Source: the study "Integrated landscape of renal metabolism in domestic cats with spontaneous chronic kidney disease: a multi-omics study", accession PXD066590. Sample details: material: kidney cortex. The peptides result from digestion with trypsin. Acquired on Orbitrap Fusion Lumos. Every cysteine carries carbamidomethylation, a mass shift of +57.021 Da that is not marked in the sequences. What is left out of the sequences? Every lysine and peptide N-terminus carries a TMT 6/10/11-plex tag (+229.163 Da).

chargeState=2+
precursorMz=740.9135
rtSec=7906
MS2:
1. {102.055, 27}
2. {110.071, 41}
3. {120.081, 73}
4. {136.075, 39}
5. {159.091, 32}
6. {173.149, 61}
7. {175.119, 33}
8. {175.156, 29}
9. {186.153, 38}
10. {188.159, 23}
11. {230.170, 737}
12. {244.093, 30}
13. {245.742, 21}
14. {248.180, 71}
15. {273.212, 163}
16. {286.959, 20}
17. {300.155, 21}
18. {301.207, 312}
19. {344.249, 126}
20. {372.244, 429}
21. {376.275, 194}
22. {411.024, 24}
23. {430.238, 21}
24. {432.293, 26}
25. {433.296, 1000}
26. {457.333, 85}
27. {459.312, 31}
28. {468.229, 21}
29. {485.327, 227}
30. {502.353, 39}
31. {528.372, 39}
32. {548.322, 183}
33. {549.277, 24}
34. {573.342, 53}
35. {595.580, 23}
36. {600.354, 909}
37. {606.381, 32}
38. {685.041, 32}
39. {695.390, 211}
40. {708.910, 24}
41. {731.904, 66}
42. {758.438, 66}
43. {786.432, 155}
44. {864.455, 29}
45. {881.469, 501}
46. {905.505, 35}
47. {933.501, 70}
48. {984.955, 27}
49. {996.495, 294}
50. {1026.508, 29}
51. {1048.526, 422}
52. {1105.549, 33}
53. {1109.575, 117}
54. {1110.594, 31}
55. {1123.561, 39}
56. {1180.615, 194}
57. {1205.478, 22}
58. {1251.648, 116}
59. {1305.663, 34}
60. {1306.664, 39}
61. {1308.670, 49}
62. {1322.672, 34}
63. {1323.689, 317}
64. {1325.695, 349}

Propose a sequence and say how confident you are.
AAIDWFDGK
ID confidence: 0.99

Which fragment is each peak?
{"y2": 433.296, "b4": 600.354, "cleaved tag": 230.170, "y5": 881.469, "b2": 372.244, "b7": 1048.526, "b1": 301.207, "y6": 996.495, "b3": 485.327, "y4": 695.390, "y8": 1180.615, "y1": 376.275, "y3": 548.322, "a1": 273.212, "b5": 786.432, "a2": 344.249, "y7": 1109.575, "a3": 457.333, "Imm-F": 120.081, "b6": 933.501, "a5": 758.438, "prec-H2O(2+)": 731.904, "a6": 905.505, "b8": 1105.549, "Imm-W": 159.091, "int. AID": 300.155}

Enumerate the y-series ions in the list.
y1, y2, y3, y4, y5, y6, y7 and y8.

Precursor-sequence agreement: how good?
Compared with the calculated m/z (740.9137), the error amounts to -0.2 ppm.